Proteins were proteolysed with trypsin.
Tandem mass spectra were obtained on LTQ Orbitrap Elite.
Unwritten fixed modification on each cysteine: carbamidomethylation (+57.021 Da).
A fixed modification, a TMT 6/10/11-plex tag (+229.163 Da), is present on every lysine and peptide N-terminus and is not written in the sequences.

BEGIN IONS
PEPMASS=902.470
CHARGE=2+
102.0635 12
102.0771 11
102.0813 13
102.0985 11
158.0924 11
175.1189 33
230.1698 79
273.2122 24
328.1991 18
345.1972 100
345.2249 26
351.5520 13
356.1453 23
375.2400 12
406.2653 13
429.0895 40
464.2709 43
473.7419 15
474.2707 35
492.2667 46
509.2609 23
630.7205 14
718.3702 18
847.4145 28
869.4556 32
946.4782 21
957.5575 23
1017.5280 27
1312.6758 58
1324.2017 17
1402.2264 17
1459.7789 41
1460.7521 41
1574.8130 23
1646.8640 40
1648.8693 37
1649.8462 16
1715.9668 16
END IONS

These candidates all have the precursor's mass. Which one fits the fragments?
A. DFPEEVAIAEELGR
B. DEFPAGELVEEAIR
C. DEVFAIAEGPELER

Which one? A, DFPEEVAIAEELGR. b and y ions with a match: 10 for A, 3 for B and 2 for C.

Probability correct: 99%
Peaks accounted for:
345.1972  b1
230.1698  cleaved tag
1312.6758  y12
492.2667  b2
464.2709  a2
474.2707  y4
175.1189  y1
847.4145  b5
1017.5280  b7
345.2249  y3
356.1453  int PEE
946.4782  b6
718.3702  b4
328.1991  y3-NH3
158.0924  y1-NH3